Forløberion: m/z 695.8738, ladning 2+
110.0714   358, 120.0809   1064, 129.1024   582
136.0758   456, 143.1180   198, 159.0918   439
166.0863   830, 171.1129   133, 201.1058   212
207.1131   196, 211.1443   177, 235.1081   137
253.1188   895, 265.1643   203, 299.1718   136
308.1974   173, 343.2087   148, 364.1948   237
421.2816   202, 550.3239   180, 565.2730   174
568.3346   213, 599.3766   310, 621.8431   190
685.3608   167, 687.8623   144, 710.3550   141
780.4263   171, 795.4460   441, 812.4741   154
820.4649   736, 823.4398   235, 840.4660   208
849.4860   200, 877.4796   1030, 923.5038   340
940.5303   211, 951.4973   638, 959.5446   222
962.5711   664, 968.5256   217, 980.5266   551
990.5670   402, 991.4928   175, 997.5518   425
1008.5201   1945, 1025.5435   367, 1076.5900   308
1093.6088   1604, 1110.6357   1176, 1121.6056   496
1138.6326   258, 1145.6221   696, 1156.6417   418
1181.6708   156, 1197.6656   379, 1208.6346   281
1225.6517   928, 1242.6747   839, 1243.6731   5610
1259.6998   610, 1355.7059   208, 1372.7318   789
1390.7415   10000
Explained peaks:
ion	m/z
y1	166.0863
y2	253.1188
y7	820.4649
y10	1259.6998
b5^2	364.1948
b6	840.4660
b7	968.5256
b8	1025.5435
b9	1138.6326
b10	1225.6517
y2-H2O	235.1081
y8-NH3	959.5446
y9-NH3	1145.6221
y10-NH3	1242.6747
y10-NH3^2	621.8431
b5-NH3	710.3550
b6-NH3	823.4398
b7-NH3	951.4973
b8-NH3	1008.5201
b9-NH3	1121.6056
b10-NH3	1208.6346
a2	201.1058
a6	812.4741
a7	940.5303
a8	997.5518
a9	1110.6357
a10	1197.6656
precursor	1390.7415
internal LQG	299.1718
immonium F	120.0809
immonium W	159.0918
Possible peptides:
1. MPWRRLQGISF: 99%
Monoisotopic mass: 1389.7340 Da
Backbone bonds with an ion: 8 of 10
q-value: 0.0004
Measured neutral mass: 1389.733 Da

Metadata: Organism of origin: Homo sapiens. The sample: material: lung tumor tissue; clinical group: non-small cell lung carcinoma; extract: MHC class I immunoprecipitation (W6/32), eluted peptides. No digest: the peptides were measured without adding a protease. Spectra were acquired on orbitrap.